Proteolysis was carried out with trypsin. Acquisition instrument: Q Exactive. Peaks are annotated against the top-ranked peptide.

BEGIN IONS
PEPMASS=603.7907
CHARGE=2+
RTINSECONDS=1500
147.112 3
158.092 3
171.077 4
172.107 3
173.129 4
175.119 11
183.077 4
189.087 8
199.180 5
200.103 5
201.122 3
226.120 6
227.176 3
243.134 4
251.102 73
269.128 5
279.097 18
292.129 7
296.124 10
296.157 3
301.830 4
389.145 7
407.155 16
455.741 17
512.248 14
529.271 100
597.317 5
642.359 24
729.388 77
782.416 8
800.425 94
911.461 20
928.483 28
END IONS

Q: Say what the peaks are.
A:
y1 175.119
y4 529.271
y5 642.359
y6 729.388
y7 800.425
y8 928.483
b2 279.097
b3 407.155
y1-NH3 158.092
y4-NH3 512.248
y7-H2O 782.416
y8-NH3 911.461
y8-H2O 2+ 455.741
b3-H2O 389.145
a2 251.102
int(QA-CO) 172.107
int(SL-CO) 173.129
int(QA) 200.103
int(SL) 201.122
int(PQ) 226.120
int(YQ) 292.129

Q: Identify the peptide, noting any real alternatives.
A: DYQASLPQER [99%]

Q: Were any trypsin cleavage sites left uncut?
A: Missed cleavages: none.

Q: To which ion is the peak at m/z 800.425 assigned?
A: The m/z 800.425 peak is y7, meaning the last 7 residues (ASLPQER), charge 1+.

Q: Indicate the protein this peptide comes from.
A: AMSH-like ubiquitin thioesterase 3 (AMSH3, Q5PNU3), residues 66 to 75 (not unique: other genes encoding it, 1).

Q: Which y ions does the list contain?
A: y1, y4, y5, y6, y7 and y8.